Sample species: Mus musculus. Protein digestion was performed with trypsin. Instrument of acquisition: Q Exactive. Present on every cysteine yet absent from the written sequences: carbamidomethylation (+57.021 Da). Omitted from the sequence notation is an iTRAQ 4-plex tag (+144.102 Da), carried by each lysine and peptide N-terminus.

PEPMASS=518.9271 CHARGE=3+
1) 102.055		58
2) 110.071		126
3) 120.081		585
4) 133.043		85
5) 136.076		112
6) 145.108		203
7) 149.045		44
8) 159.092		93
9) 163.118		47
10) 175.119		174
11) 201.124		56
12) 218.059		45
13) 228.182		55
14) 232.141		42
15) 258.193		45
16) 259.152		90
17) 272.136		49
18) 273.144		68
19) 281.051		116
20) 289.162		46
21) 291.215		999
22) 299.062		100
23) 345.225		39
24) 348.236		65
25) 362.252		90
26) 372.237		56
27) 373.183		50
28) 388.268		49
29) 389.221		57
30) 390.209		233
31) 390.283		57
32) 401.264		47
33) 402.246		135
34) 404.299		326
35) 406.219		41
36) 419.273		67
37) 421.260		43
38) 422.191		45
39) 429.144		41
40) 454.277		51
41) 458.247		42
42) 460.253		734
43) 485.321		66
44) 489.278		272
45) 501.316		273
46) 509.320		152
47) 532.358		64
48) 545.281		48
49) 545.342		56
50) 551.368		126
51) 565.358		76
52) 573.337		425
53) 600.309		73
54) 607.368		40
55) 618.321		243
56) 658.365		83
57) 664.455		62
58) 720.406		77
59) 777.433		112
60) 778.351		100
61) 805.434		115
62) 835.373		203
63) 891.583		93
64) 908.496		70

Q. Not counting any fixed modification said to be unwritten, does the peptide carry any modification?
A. Negative.

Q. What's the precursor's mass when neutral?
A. (m/z − 1.00728) × 3 = 1553.759 Da.

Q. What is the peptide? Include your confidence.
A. SLDLFGCEVTNR
Chance of being right: 0.99
Other contenders: none

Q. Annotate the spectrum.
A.
- immonium E, 102.06
- immonium F, 120.08
- immonium C(cam), 133.04
- tag ion, 145.11
- y1, 175.12
- int. VT, 201.12
- int. GC, 218.06
- b1, 232.14
- y2-NH3, 272.14
- y2, 289.16
- b2, 345.23
- y3-NH3, 373.18
- y3, 390.21
- b3, 460.25
- y4, 489.28
- a4, 545.34
- b4, 573.34
- y5-H2O, 600.31
- y5, 618.32
- b5, 720.41
- b6, 777.43
- y6, 778.35
- y7, 835.37

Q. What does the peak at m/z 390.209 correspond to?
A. The peak at m/z 390.209 is y3: the last 3 residues (TNR), charge 1+.

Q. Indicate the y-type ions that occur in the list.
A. y1, y2, y3, y4, y5, y6 and y7.

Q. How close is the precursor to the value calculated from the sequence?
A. A theoretical m/z of 518.9283 puts the error at -2.3 ppm.